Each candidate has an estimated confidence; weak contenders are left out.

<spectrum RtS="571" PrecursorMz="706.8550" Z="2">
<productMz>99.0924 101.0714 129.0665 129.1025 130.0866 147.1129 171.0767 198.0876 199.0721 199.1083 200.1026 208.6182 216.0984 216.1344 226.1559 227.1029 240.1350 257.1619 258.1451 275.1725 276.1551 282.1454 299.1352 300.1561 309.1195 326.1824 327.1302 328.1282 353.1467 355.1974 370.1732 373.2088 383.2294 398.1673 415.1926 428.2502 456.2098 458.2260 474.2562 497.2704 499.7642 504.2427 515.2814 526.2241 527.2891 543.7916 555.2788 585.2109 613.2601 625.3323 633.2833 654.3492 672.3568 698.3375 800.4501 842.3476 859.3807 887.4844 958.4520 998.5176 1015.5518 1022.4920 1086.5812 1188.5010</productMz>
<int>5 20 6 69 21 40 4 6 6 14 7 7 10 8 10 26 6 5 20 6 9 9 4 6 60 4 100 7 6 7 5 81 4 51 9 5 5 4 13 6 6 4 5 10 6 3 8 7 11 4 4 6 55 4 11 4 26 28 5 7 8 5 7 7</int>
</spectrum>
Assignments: y1 +K at 147.1129, y2 +E at 276.1551, y3 +P at 373.2088, y4 +T at 474.2562, y6 +PT at 672.3568, y7 +K at 800.4501, y8 +S at 887.4844, y9 +Q at 1015.5518, y10 +A at 1086.5812, y10++ at 543.7916, b2 +(pyro)-QS at 199.0721, b3 +Q at 327.1302, b4 +A at 398.1673, b5 +Q at 526.2241, b6 +S at 613.2601, y1-H2O at 129.1025, y1-NH3 at 130.0866, y2-H2O at 258.1451, y3-H2O at 355.1974, y6-H2O at 654.3492, y9-NH3 at 998.5176, y9-NH3++ at 499.7642, b3-H2O at 309.1195, b10-H2O at 1022.4920, a2 at 171.0767, a3 at 299.1352, a4 at 370.1732, precursor-NH3++ at 698.3375, int. SQ-H2O at 198.0876, int. PT at 199.1083, int. QA at 200.1026, int. SQ at 216.0984, int. SK at 216.1344, int. KP at 226.1559, int. PE at 227.1029, int. PTT-H2O at 282.1454, int. PTT at 300.1561, int. SQAQ at 415.1926, int. KPTT at 428.2502, imm(Q) at 101.0714
Peptide: (pyro)-QSQAQSKPTTPEK
Confidence: near certain, 99%
Theoretical neutral mass: 1411.6943 Da
Precursor mass error: +0.8 ppm
Intensity explained: 84%
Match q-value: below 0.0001
Source protein: SEC7 domain-containing protein (ARFGEF2, A0ABI7ZQU6)
Species: Felis catus
Observed mass: 1411.695 Da

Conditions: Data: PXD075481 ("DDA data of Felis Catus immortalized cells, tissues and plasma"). The sample derives from Felis catus. Sample details: material: brain tissue; health: healthy. The protease here was trypsin. Instrument: Q Exactive HF (fragmentation by HCD).